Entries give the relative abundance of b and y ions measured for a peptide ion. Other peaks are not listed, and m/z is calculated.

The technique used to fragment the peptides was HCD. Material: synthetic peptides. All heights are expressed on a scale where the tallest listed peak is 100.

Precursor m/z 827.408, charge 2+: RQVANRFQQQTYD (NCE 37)
285.167 33 b2
297.108 100 y2
363.212 49 b6 2+
384.235 55 b3
436.746 32 b7 2+
455.272 70 b4
500.775 58 b8 2+
564.805 55 b9 2+
569.315 65 b5
628.834 54 b10 2+
679.358 58 b11 2+
760.889 59 b12 2+
1270.581 35 y10
1369.650 74 y11
1497.708 65 y12

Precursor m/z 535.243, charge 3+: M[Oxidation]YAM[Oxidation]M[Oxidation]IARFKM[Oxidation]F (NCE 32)
166.086 56 y1
311.106 34 b2
313.122 58 y2
372.697 3 y5 2+
382.143 30 b3
408.215 14 y6 2+
441.217 12 y3
464.757 16 y7 2+
529.179 8 b4
538.275 23 y8 2+
588.285 12 y4
611.793 42 y9 2+
646.303 5 b10 2+
647.311 100 y10 2+
728.843 27 y11 2+
744.386 17 y5
815.423 38 y6
928.507 27 y7
1075.543 17 y8

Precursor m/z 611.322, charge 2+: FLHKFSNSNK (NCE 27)
147.113 15 y1
261.160 10 b2
348.188 7 y3
398.219 28 b3
462.231 6 y4
481.248 100 b8 2+
526.314 13 b4
537.788 8 y9 2+
549.263 9 y5
673.382 6 b5
696.331 27 y6
824.426 36 y7
961.489 20 b8
1075.532 5 b9

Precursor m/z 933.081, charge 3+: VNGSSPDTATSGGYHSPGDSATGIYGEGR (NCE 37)
136.074 7 immonium Y
175.119 9 y1
214.119 28 b2
232.140 28 y2
271.140 17 b3
361.183 3 y3
418.204 14 y4
581.268 20 y5
640.299 3 y13 2+
694.352 7 y6
751.373 19 y7
852.421 17 y8
862.387 5 y17 2+
923.458 12 y9
1010.490 63 y10
1074.470 7 b12
1125.517 6 y11
1128.494 3 y23 2+
1177.020 4 y24 2+
1182.539 13 y12
1279.591 100 y13
1366.623 43 y14
1503.682 15 y15
1723.767 4 y17
1867.821 3 y19

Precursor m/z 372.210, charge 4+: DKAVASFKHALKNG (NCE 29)
190.082 11 y2
243.140 3 b5 2+
244.129 18 b2
251.653 5 y5 2+
305.512 3 y8 3+
315.166 31 b3
318.177 23 y3
320.182 17 y6 2+
328.847 7 b9 3+
334.522 19 y9 3+
358.201 12 y10 3+
384.230 14 y7 2+
390.221 5 b11 3+
391.224 3 y11 3+
414.235 51 b4
414.903 8 y12 3+
431.261 15 y4
457.602 3 y13 3+
457.764 26 y8 2+
485.272 14 b5
492.767 26 b9 2+
501.280 100 y9 2+
502.298 28 y5
528.285 19 b10 2+
536.799 57 y10 2+
572.304 4 b6
586.333 6 y11 2+
639.357 20 y6
767.452 6 y7